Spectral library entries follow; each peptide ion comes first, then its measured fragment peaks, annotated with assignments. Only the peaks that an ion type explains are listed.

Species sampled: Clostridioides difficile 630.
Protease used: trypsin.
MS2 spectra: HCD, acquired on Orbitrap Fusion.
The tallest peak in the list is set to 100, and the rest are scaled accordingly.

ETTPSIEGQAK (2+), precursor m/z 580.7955
147.112 | 18 y1
157.097 | 13 int PS-CO
167.081 | 13 int PS-H2O
185.092 | 24 int PS
213.087 | 34 b2-H2O
218.149 | 16 y2
314.134 | 23 b3-H2O
403.233 | 31 y4
415.224 | 45 y8++
456.740 | 13 y9-H2O++
532.273 | 47 y5
645.357 | 33 y6
715.373 | 14 y7-NH3
732.391 | 58 y7
829.439 | 100 y8
Confidence: near certain, 99%

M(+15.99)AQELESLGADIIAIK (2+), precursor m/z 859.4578
147.112 | 59 y1
191.085 | 68 a2
219.079 | 59 b2
260.197 | 72 y2
283.140 | 71 b3-CH4SO
331.233 | 64 y3
347.138 | 100 b3
444.320 | 94 y4
800.495 | 94 y8
1000.600 | 86 y10
1242.737 | 56 y12
Confidence: near certain, 99%

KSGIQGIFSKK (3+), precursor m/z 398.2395
147.112 | 40 y1
171.112 | 23 int GI
198.124 | 23 b2-H2O
216.134 | 84 b2
256.129 | 14 b3-NH3
275.208 | 54 y2
358.247 | 29 a4
362.241 | 67 y3
368.229 | 15 b4-H2O
386.241 | 64 b4
395.729 | 12 y7-NH3++
491.298 | 26 y4-H2O
509.309 | 100 y4
553.305 | 14 b6-H2O
554.297 | 17 b6-NH3
571.315 | 20 b6
622.391 | 15 y5
679.414 | 22 y6
790.441 | 20 y7-NH3
Confidence: near certain, 99%